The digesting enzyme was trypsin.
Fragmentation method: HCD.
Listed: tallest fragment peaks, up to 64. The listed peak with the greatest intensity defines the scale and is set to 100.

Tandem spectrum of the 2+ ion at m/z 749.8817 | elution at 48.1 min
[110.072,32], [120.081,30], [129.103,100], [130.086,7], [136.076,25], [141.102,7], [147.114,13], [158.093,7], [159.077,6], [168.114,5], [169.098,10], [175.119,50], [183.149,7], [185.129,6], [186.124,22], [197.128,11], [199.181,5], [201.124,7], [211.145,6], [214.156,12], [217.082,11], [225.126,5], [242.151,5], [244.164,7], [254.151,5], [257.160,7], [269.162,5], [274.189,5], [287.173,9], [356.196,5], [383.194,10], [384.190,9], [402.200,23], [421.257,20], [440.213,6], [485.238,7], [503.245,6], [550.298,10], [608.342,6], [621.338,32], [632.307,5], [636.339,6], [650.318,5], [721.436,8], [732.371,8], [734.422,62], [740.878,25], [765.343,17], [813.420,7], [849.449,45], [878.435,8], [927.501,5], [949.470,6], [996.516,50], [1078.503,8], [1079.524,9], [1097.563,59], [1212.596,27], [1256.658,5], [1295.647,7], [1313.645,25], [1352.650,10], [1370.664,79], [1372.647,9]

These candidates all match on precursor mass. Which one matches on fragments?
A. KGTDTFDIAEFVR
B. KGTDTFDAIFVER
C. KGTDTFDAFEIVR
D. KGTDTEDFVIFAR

A (KGTDTFDIAEFVR).

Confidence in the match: 99%
Peak assignments:
175.119,y1
274.189,y2
421.257,y3
550.298,y4
621.338,y5
734.422,y6
849.449,y7
996.516,y8
1097.563,y9
1212.596,y10
1313.645,y11
1370.664,y12
186.124,b2
287.173,b3
402.200,b4
503.245,b5
650.318,b6
765.343,b7
878.435,b8
949.470,b9
1078.503,b10
158.093,y1-NH3
257.160,y2-NH3
1352.650,y12-H2O
168.114,b2-H2O
169.098,b2-NH3
269.162,b3-H2O
384.190,b4-H2O
485.238,b5-H2O
632.307,b6-H2O
740.878,parent-H2O²⁺
159.077,internal-GT
185.129,internal-IA
217.082,internal-TD
120.081,Imm-F